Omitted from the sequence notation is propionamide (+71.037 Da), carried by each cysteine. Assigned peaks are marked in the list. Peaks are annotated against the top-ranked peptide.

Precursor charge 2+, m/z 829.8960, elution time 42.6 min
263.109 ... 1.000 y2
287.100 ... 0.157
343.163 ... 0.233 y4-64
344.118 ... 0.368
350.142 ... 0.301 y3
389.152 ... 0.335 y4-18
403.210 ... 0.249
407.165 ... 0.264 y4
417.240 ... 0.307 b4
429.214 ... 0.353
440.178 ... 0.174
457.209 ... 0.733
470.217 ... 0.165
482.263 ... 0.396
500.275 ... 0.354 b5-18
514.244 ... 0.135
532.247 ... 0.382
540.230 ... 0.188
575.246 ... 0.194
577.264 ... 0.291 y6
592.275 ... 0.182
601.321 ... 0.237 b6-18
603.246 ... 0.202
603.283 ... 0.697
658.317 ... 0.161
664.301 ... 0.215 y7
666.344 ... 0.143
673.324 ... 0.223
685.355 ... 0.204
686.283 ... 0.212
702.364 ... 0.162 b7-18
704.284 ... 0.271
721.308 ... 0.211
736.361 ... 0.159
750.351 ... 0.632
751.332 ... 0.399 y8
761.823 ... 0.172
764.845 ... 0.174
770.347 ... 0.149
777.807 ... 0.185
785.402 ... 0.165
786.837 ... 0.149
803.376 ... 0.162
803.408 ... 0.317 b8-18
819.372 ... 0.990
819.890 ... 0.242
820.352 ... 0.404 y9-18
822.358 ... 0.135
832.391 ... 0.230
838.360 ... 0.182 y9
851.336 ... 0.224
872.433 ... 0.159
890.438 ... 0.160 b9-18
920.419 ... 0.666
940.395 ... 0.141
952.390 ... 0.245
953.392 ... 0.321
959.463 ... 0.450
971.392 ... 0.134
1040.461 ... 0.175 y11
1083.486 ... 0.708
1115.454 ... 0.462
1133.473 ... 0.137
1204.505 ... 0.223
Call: TTITTTTTSSSGLGSPM[Oxidation] 0.98
Molecular formula: C66H115N17O30S
Monoisotopic mass: 1657.7716 Da
Mass error: +3.5 ppm
Explained intensity: 28%
Bond coverage: 9 of 16
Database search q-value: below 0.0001
Taxon: Homo sapiens
Measured neutral mass: 1657.777 Da
Specificity: one end was not made by the enzyme
Order taken from the database: T1-T4, G12-L13, P16-M17

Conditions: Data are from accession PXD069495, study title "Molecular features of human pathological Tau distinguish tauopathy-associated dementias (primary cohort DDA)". The sample material stems from Homo sapiens. Sample conditions: material: cerebral cortex; clinical group: chronic traumatic encephalopathy; extract: sarkosyl-insoluble fraction. Digested with trypsin. Instrument = timsTOF Pro.